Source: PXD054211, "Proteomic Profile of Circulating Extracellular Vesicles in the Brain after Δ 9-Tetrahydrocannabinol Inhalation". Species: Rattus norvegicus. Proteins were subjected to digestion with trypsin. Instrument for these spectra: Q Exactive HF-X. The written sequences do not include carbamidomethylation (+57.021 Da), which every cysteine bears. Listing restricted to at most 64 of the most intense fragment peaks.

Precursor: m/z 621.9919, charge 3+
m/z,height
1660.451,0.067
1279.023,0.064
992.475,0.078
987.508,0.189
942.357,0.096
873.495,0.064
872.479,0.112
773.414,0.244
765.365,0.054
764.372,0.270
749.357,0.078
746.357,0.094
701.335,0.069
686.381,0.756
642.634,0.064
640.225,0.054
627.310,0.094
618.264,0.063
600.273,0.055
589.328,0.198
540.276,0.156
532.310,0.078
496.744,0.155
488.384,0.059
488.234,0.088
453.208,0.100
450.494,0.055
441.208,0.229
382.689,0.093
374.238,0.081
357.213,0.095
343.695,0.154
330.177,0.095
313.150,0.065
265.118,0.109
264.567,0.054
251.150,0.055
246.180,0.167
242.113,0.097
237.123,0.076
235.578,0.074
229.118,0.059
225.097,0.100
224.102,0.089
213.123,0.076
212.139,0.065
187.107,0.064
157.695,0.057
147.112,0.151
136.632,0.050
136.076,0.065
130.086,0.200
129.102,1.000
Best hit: KTYFSHIDVSPGSAQVK (confidence 0.99)
PTMs: none; Chemical formula: C84H130N22O26; Mass error: +0.6 ppm; Intensity explained: 84%; Bond coverage: 12 of 16; Termini: one end was not made by the enzyme; Residues whose order the peaks leave open: K1-F4, S13-A14
Peaks accounted for: y1-H2O 129.10, y1-NH3 130.09, imm. Y 136.08, y1 147.11, internal-VS 187.11, b2-H2O 212.14, b2-NH3 213.12, internal-SPG-H2O 224.10, internal-SH 225.10, internal-ID 229.12, internal-TY-CO 237.12, internal-SPG 242.11, y2 246.18, internal-HI 251.15, internal-TY 265.12, internal-PGSA 313.15, y7^2 343.70, y3-NH3 357.21, y3 374.24, b6^2 382.69, internal-PGSAQ 441.21, internal-SHID 453.21, b8-NH3^2 488.23, b8^2 496.74, y5 532.31, b4 540.28, y6 589.33, b5 627.31, y7 686.38, b13-H2O^2 701.34, b6-H2O 746.36, b6 764.37, y8 773.41, y9 872.48, y10 987.51, b8 992.48